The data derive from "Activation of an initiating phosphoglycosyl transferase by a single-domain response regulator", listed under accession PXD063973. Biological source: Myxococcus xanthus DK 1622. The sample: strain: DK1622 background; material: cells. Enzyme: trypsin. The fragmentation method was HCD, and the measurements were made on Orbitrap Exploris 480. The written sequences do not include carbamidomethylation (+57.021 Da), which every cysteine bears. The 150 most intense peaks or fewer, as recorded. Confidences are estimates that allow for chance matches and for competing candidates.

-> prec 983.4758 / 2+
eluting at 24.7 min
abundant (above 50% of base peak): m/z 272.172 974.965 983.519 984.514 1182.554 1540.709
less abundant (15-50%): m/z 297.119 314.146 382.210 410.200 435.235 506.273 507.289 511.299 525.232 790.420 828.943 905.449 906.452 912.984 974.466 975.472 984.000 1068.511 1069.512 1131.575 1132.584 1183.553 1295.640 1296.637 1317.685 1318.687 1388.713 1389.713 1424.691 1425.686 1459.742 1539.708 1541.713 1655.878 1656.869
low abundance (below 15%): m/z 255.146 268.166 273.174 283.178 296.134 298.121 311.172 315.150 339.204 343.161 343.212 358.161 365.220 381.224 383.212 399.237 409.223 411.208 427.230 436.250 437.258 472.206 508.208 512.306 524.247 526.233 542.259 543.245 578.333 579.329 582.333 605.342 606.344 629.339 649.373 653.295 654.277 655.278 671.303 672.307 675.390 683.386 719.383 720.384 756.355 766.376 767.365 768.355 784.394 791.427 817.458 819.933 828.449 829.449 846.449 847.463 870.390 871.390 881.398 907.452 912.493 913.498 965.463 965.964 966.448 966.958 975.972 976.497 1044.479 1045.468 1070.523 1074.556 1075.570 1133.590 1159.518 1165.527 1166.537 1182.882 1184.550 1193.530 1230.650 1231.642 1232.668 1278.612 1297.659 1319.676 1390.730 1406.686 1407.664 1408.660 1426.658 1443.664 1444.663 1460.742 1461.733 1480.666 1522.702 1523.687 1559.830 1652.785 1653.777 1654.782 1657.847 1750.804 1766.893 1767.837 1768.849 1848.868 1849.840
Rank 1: QANIDELNYDANVAYPR (fairly high, 90%)
Elemental formula: C85H128N24O30
Calculated monoisotopic mass: 1964.9228 Da
Precursor mass error: +7.2 ppm
Share of listed intensity explained: 53%
Cleavages seen: 13 of 16
From protein: Uncharacterized protein (MXAN_1365, Q1DCK1)
Protein positions: 98-114
Protein's organism: Myxococcus xanthus
Marked peaks: 255.146 is y2-NH3 | 272.172 is y2 | 273.174 is y2 isotope | 296.134 is b3-H2O | 297.119 is b3-NH3 | 298.121 is b3-NH3 isotope | 314.146 is b3 | 315.150 is b3 isotope | 343.161 is internal NID | 358.161 is internal IDE | 399.237 is a4 | 409.223 is b4-H2O | 410.200 is b4-NH3 | 427.230 is b4 | 435.235 is y3 | 472.206 is internal NIDE | 506.273 is y4 | 524.247 is b5-H2O | 525.232 is b5-NH3 | 526.233 is b5-NH3 isotope | 542.259 is b5 | 605.342 is y5 | 606.344 is y5 isotope | 653.295 is b6-H2O | 654.277 is b6-NH3 | 655.278 is b6-NH3 isotope | 671.303 is b6 | 672.307 is b6 isotope | 719.383 is y6 | 720.384 is y6 isotope | 766.376 is b7-H2O | 767.365 is b7-NH3 | 790.420 is y7 | 791.427 is y7 isotope | 881.398 is b8-NH3 | 905.449 is y8 | 906.452 is y8 isotope | 907.452 is y8 2nd isotope | 974.466 is prec-H2O^2 | 974.965 is prec-NH3^2 | 975.472 is prec-NH3^2 isotope | 975.972 is prec-NH3^2 2nd isotope | 1068.511 is y9 | 1069.512 is y9 isotope | 1070.523 is y9 2nd isotope | 1165.527 is y10-NH3 | 1166.537 is y10-NH3 isotope | 1182.554 is y10 | 1183.553 is y10 isotope | 1184.550 is y10 2nd isotope | 1278.612 is y11-NH3 | 1295.640 is y11 | 1296.637 is y11 isotope | 1407.664 is y12-NH3 | 1408.660 is y12-NH3 isotope | 1424.691 is y12 | 1425.686 is y12 isotope | 1539.708 is y13 | 1540.709 is y13 isotope | 1541.713 is y13 2nd isotope | 1652.785 is y14 | 1653.777 is y14 isotope | 1654.782 is y14 2nd isotope